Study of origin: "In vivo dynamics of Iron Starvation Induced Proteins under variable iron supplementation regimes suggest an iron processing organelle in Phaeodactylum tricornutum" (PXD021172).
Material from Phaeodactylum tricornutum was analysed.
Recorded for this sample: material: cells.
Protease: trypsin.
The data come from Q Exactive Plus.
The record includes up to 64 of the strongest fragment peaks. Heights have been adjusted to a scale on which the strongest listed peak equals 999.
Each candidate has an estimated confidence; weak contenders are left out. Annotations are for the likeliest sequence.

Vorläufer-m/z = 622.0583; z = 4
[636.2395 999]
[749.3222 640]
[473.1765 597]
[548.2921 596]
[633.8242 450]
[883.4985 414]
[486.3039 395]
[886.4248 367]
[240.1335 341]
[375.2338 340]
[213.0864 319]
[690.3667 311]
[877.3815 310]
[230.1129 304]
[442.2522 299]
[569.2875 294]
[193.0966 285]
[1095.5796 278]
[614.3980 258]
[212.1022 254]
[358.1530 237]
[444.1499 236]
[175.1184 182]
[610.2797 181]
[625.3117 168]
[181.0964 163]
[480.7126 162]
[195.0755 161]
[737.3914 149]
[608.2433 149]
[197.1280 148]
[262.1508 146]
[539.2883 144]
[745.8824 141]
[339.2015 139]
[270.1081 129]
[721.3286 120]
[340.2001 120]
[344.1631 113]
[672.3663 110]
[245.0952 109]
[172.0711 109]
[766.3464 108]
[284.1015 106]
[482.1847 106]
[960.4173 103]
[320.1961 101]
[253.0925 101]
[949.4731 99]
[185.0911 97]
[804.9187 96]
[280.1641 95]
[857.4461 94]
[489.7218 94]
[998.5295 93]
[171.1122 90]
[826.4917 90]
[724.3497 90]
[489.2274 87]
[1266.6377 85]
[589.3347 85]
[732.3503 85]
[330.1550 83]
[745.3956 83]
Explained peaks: y4 at 486.3039, y5 at 614.3980, y8 at 883.4985, y8++ at 442.2522, y9 at 998.5295, y10 at 1095.5796, y10++ at 548.2921, y12 at 1266.6377, y12++ at 633.8242, y13++ at 690.3667, y15++ at 804.9187, b2 at 358.1530, b3 at 473.1765, b4 at 636.2395, b5 at 749.3222, b6 at 877.3815, b7++ at 489.7218, y10-H2O++ at 539.2883, y12-NH3++ at 625.3117, y14-H2O++ at 745.3956, y14-NH3++ at 745.8824, b7-H2O at 960.4173, b7-H2O++ at 480.7126, a2 at 330.1550, a4 at 608.2433, a5 at 721.3286, int. IG at 171.1122, int. GN at 172.0711, int. PD-CO at 185.0911, int. NP at 212.1022, int. PD at 213.0864, int. QT at 230.1129, int. PDG at 270.1081, int. KPN at 340.2001, int. PDGPD at 482.1847, int. PDGPDK at 610.2797
Potential peptides:
  YH(cam)DYLQTQIGNPDGPDKPNKK (confidence 40%)
  (cam)-YHDYLQTQIGNPDGPDKPNKK (confidence 30%)
Positional isomers that this scan does not fully resolve.
Measured neutral mass: 2484.204 Da